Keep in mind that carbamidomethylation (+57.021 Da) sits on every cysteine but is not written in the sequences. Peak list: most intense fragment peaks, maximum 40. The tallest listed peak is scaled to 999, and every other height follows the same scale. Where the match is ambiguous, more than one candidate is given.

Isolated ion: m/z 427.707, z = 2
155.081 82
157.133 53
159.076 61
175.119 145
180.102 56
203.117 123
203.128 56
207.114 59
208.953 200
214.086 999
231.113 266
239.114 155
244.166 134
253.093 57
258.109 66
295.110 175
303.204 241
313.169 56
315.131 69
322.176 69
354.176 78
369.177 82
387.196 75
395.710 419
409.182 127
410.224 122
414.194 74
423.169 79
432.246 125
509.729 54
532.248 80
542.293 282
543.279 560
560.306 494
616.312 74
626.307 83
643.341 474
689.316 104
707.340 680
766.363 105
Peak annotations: 303.20: y3+ +GVK | 432.25: y4+ +E | 560.31: y5+ +Q | 707.34: y6+ +M(ox) | 354.18: y6++ | 295.11: b2+ +FM(ox) | 423.17: b3+ +Q | 542.29: y5-H2O+ | 543.28: y5-NH3+ | 643.34: y6-CH4SO+ | 322.18: y6-CH4SO++ | 231.11: b2-CH4SO+ | 395.71: parent-CH4SO++ | 315.13: internal-QEG
ID: FM(ox)QEGVK
Conf.: almost certain, 99%
Other possibilities: nothing close
Modifications: oxidation on M2; Chemical formula: C37H59N9O12S; Monoisotopic mass: 853.4004 Da; Intensity explained: 55%; Source protein: citrate synthase (unknown stereospecificity) (gltA, O66541); Protein's organism: Aquifex aeolicus; Precursor neutral mass: 853.399 Da; Residues whose order the peaks leave open: G5-K7

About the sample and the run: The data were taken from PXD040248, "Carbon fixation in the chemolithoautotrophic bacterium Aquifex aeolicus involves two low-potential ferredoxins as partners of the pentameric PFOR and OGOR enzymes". The sample comes from Aquifex aeolicus. Experimental condition: strain: VF5; material: cells; medium: SME mineral medium with thiosulfate under H2/CO2; time: late exponential phase; extract: total protein extract (5% SDS), S-Trap digestion. Proteins were proteolysed with trypsin. The measurements used Q Exactive as the mass spectrometer and HCD for fragmentation.